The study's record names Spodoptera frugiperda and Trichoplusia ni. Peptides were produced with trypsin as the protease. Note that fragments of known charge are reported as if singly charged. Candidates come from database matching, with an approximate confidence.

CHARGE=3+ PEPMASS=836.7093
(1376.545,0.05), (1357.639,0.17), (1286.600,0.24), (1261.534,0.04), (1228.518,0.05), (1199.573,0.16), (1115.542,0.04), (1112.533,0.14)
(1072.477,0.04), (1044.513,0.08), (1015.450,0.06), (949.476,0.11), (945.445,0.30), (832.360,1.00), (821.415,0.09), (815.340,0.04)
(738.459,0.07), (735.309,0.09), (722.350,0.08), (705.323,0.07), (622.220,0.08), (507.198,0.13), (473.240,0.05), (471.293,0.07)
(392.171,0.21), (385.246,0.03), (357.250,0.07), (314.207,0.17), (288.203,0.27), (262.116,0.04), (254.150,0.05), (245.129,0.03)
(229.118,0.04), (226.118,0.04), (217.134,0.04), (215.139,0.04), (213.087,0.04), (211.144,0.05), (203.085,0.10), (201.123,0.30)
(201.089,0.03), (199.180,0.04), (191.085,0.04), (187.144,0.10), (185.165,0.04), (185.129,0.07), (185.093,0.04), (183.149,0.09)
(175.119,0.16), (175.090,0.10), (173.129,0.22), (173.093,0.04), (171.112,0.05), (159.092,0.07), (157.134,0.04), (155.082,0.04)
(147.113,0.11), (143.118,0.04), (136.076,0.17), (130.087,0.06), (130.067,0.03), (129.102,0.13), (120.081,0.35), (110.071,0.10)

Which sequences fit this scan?
1) MAFNWEHVGSSM(ox)AVLPLDDC(cam)GR, probability 0.99

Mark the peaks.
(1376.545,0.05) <b12-NH3>, (1357.639,0.17) <n/a>, (1286.600,0.24) <n/a>, (1261.534,0.04) <n/a>, (1228.518,0.05) <b11-H2O>, (1199.573,0.16) <n/a>, (1115.542,0.04) <y10>, (1112.533,0.14) <n/a>
(1072.477,0.04) <n/a>, (1044.513,0.08) <y9>, (1015.450,0.06) <b8>, (949.476,0.11) <n/a>, (945.445,0.30) <y8>, (832.360,1.00) <y7>, (821.415,0.09) <n/a>, (815.340,0.04) <y7-NH3>
(738.459,0.07) <n/a>, (735.309,0.09) <y6>, (722.350,0.08) <n/a>, (705.323,0.07) <n/a>, (622.220,0.08) <y5>, (507.198,0.13) <y4>, (473.240,0.05) <n/a>, (471.293,0.07) <n/a>
(392.171,0.21) <y3>, (385.246,0.03) <n/a>, (357.250,0.07) <n/a>, (314.207,0.17) <n/a>, (288.203,0.27) <n/a>, (262.116,0.04) <internal-FN>, (254.150,0.05) <n/a>, (245.129,0.03) <n/a>
(229.118,0.04) <internal-LD>, (226.118,0.04) <n/a>, (217.134,0.04) <n/a>, (215.139,0.04) <n/a>, (213.087,0.04) <n/a>, (211.144,0.05) <internal-LP>, (203.085,0.10) <b2>, (201.123,0.30) <internal-LD-CO>
(201.089,0.03) <n/a>, (199.180,0.04) <n/a>, (191.085,0.04) <n/a>, (187.144,0.10) <n/a>, (185.165,0.04) <n/a>, (185.129,0.07) <n/a>, (185.093,0.04) <n/a>, (183.149,0.09) <internal-LP-CO>
(175.119,0.16) <y1>, (175.090,0.10) <a2>, (173.129,0.22) <n/a>, (173.093,0.04) <n/a>, (171.112,0.05) <internal-AV>, (159.092,0.07) <W immonium>, (157.134,0.04) <n/a>, (155.082,0.04) <n/a>
(147.113,0.11) <n/a>, (143.118,0.04) <internal-AV-CO>, (136.076,0.17) <n/a>, (130.087,0.06) <n/a>, (130.067,0.03) <n/a>, (129.102,0.13) <n/a>, (120.081,0.35) <F immonium>, (110.071,0.10) <H immonium>

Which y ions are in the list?
y1, y3, y4, y5, y6, y7, y8, y9 and y10.